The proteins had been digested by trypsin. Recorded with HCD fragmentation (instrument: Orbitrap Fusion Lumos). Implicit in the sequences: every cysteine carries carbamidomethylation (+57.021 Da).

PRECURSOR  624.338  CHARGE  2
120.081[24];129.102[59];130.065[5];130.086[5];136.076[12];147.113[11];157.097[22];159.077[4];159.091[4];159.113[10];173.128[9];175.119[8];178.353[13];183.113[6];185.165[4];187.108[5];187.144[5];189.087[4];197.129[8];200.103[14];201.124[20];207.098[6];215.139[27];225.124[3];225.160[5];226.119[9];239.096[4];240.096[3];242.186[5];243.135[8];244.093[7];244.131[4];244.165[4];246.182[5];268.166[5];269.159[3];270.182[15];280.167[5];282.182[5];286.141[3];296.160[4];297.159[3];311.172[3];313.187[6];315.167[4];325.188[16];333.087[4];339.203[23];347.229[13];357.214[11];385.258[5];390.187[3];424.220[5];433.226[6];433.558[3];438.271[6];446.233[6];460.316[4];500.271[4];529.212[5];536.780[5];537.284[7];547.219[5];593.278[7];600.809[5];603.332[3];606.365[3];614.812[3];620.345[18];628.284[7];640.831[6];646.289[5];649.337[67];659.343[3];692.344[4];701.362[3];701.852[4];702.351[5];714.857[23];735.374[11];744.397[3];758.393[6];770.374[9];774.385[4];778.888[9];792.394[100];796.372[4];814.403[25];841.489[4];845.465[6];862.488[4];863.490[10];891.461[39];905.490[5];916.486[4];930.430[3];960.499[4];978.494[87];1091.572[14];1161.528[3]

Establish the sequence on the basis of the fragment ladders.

For precursor m/z 624.338 and charge 2+: neutral mass 1246.661 Da.

Reading the y ions from the C-terminus, with water plus a proton (19.018) as the start:
y1 147.113: +128.095 = K
y2 246.182: +99.069 = V
y3 347.229: +101.047 = T
y4 460.316: +113.087 = L/I
y5 620.345: +160.029 = C(+57.02)
y6 735.374: +115.029 = D
y7 792.394: +57.020 = G
y8 891.461: +99.067 = V
y9 978.494: +87.033 = S
y10 1091.572: +113.078 = L/I
Last y ion to whole peptide (MH+): 156.10 = a gap that could be R, or G + V

b fragments, read from the N-terminus, starting with one proton (1.007):
b 157.097: +156.090 = a gap that could be R, or G + V
b 270.182: +113.085 = L/I
b 357.214: +87.032 = S

The steps fix {156.090}LSVGDCLTVK, where a mass stands for residues that they leave open. Read L as L or I.

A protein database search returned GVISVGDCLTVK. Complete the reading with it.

- GV: calculated 156.090, observed 156.090
The peptide's calculated mass is 1246.659 Da.

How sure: 0.99
Matched peaks: 147.113 [y1], 246.182 [y2], 347.229 [y3], 460.316 [y4], 620.345 [y5], 735.374 [y6], 792.394 [y7], 891.461 [y8], 446.233 [y8++], 978.494 [y9], 1091.572 [y10], 157.097 [b2], 270.182 [b3], 357.214 [b4], 130.086 [y1-NH3], 774.385 [y7-H2O], 537.284 [y10-H2O++], 339.203 [b4-H2O], 438.271 [b5-H2O], 129.102 [a2], 242.186 [a3], 159.113 [internal-SV-CO], 173.128 [internal-IS-CO], 183.113 [internal-IS-H2O], 187.108 [internal-SV], 187.144 [internal-LT-CO], 197.129 [internal-LT-H2O], 201.124 [internal-IS], 215.139 [internal-LT], 226.119 [internal-SVG-H2O], 244.131 [internal-SVG], 333.087 [internal-GDC]